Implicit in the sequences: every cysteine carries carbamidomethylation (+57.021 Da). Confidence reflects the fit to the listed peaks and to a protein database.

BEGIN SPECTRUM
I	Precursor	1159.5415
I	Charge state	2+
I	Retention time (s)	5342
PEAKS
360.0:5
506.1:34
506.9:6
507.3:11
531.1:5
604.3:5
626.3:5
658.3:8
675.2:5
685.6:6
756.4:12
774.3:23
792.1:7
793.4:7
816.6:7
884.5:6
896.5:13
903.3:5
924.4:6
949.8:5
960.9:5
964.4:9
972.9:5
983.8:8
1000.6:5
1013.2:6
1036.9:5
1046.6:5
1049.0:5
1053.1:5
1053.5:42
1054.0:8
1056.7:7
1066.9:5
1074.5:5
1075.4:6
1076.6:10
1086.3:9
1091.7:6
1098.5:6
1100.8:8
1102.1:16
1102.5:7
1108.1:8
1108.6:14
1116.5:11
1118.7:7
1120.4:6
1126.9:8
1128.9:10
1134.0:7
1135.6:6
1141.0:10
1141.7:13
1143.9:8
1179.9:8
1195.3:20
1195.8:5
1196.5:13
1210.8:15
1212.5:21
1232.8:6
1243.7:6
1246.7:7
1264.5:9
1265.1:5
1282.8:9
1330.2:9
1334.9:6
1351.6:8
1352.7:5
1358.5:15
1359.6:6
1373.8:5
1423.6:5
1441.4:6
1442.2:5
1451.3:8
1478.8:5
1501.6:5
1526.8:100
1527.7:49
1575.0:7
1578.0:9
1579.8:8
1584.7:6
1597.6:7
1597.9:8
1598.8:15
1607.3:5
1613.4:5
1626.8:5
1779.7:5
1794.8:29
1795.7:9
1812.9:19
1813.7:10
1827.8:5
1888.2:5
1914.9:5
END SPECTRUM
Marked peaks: y4 at 506.1 | y11 at 1108.6 | y12 +S at 1195.3 | y13 +Y at 1358.5 | y15 +PA at 1526.8 | y16 +A at 1597.9 | b13 at 1210.8 | b20 at 1812.9 | y16-H2O at 1579.8 | b9-H2O at 774.3 | b15-H2O at 1423.6 | b20-H2O at 1794.8 | a18 at 1584.7 | y13+i at 1359.6 | y15+i at 1527.7 | b20-H2O+i at 1795.7
Likeliest peptide: VSFASGTAAPAYSCAGGGSIPFSR
Match probability: 90%
Mods: only the fixed ones
Molecular formula: C101H152N28O33S
Matched intensity: 36%
Backbone bonds with an ion: 6 of 23
Source protein: NADH:ubiquinone oxidoreductase intermediate-associated protein 30 domain-containing protein (AB1Y20_020795, A0AB34K0G4)
Position in protein: 190-213
Protein's organism: Prymnesium parvum
Measured neutral mass: 2317.068 Da

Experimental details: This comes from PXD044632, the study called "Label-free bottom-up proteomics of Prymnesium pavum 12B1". The sample analysed here came from Prymnesium parvum. Recorded for this sample: strain: 12B1; material: lyophilized cell pellet; extract: tryptic peptides (urea/SDS lysate). For digestion, trypsin was used. Fragmentation was carried out by CID, with Orbitrap Fusion as the instrument. Low-resolution MS/MS; allow 0.5 m/z on fragment masses.